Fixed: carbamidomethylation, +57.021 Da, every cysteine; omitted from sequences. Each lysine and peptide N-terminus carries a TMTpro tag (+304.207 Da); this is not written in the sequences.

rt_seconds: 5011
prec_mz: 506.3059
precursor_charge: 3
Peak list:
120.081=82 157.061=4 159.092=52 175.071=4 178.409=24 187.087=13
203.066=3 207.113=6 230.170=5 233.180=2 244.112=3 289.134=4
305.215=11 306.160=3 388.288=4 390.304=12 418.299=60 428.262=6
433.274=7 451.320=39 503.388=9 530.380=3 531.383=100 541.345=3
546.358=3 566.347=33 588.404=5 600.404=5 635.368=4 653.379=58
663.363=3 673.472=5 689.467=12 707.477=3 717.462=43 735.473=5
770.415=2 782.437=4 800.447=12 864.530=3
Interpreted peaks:
- imm F, 120.081
- imm W, 159.092
- internal SD-CO, 175.071
- internal SD, 203.066
- cleaved tag, 305.215
- a1, 390.304
- b1, 418.299
- y1, 451.320
- a2, 503.388
- b2, 531.383
- y2, 566.347
- y3-H2O, 635.368
- y3, 653.379
- a3, 689.467
- b3, 717.462
- y4-H2O, 782.437
- y4, 800.447
- b4, 864.530
Possible sequences:
  LIWFSDK, 99%
Theoretical neutral mass: 1515.8946 Da
Precursor error: +0.8 ppm
Backbone bonds with an ion: 6 of 6
Organism: Homo sapiens
Observed mass: 1515.896 Da

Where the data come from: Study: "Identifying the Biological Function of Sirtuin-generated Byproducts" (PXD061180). Species sampled: Homo sapiens. Sample details: strain: HCT116; material: cell lysate; extract: soluble fraction after 48-58 °C heat gradient; multiplexed treatments: water control, O-acetyl-ADP-ribose, ADP-ribose, nicotinamide, NAD, AMP (1 mM each). The protease used was trypsin. The mass spectrometer used was Orbitrap Fusion Lumos, with HCD as the fragmentation method.